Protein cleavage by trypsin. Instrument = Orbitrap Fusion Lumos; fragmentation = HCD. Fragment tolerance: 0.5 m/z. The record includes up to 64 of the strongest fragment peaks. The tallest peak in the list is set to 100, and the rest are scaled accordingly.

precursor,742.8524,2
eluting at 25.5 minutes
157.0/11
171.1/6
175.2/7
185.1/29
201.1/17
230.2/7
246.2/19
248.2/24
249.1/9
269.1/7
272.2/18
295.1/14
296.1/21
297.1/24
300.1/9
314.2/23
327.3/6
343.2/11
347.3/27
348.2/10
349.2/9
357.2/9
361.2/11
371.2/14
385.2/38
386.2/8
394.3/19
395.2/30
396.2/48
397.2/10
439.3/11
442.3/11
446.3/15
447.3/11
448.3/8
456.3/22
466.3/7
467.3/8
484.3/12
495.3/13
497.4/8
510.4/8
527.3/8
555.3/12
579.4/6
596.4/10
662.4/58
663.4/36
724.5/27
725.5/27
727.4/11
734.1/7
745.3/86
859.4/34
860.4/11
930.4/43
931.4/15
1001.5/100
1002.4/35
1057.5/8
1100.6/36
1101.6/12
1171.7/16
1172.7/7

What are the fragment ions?
y1 at 175.2; b2 at 185.1; y2 at 246.2; b3-H2O at 296.1; b3 at 314.2; y3-H2O at 343.2; a4 at 357.2; y3 at 361.2; b4 at 385.2; b4 iso1 at 386.2; a5 at 456.3; b5-H2O at 466.3; b5-NH3 at 467.3; b5 at 484.3; a6 at 527.3; b6 at 555.3; y7-NH3 at 727.4; precursor-H2O++ at 734.1; y8 at 859.4; y8 iso1 at 860.4; y9 at 930.4; y9 iso1 at 931.4; y10 at 1001.5; y10 iso1 at 1002.4; y11 at 1100.6; y11 iso1 at 1101.6; y12 at 1171.7; y12 iso1 at 1172.7

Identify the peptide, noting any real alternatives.
* LAEAVAADPGNDDAR 99%

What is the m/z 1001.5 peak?
The signal at m/z 1001.5 is annotated y10: the last 10 residues (AADPGNDDAR), charge 1+.

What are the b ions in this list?
b2, b3, b4, b5 and b6.

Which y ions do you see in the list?
y1, y2, y3, y8, y9, y10, y11 and y12.

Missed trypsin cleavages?
There are none.